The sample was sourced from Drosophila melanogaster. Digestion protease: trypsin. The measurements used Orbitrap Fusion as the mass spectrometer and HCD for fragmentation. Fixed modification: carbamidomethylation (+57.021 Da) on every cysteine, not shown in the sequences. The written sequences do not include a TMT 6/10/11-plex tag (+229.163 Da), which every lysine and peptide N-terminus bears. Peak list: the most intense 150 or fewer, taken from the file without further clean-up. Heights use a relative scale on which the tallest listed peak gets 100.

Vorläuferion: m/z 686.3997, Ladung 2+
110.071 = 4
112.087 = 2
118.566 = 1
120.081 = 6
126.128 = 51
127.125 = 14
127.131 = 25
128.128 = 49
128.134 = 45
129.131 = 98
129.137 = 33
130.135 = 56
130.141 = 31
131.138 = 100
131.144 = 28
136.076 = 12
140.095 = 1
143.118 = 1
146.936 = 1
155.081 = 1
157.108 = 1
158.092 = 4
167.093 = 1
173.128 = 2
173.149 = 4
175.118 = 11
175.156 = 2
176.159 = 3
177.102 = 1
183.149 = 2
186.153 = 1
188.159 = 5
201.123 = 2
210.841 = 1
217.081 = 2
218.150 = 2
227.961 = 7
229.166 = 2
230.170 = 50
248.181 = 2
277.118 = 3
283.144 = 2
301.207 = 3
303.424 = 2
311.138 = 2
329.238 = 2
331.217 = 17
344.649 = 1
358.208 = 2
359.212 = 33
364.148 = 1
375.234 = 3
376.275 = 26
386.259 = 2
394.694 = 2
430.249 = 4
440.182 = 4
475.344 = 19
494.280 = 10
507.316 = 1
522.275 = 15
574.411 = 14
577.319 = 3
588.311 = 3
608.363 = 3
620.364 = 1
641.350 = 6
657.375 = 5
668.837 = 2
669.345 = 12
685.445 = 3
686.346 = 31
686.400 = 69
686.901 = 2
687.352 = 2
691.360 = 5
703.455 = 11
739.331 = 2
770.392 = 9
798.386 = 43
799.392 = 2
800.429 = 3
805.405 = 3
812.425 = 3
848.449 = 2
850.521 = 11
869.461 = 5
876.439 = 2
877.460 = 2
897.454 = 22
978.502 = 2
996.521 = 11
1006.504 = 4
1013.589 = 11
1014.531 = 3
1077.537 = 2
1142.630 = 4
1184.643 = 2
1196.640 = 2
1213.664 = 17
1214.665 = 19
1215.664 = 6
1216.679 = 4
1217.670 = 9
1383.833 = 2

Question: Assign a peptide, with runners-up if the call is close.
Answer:
#1 EYFEVVK [99%]

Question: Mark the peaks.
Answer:
120.081  immonium F
126.128  tag reporter
127.125  tag reporter
127.131  tag reporter
128.128  tag reporter
128.134  tag reporter
129.131  tag reporter
129.137  tag reporter
130.135  tag reporter
130.141  tag reporter
131.138  tag reporter
131.144  tag reporter
136.076  immonium Y
230.170  cleaved tag
277.118  int(FE)
283.144  int(YF-28)
311.138  int(YF)
331.217  a1
359.212  b1
376.275  y1
440.182  int(YFE)
475.344  y2
494.280  a2
522.275  b2
574.411  y3
641.350  a3
669.345  b3
685.445  y4-18
686.400  precursor(2+)
686.901  precursor(2+) 13C
703.455  y4
770.392  a4
798.386  b4
799.392  b4 13C
850.521  y5
869.461  a5
897.454  b5
996.521  b6
1013.589  y6

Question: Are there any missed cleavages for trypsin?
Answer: Zero missed sites.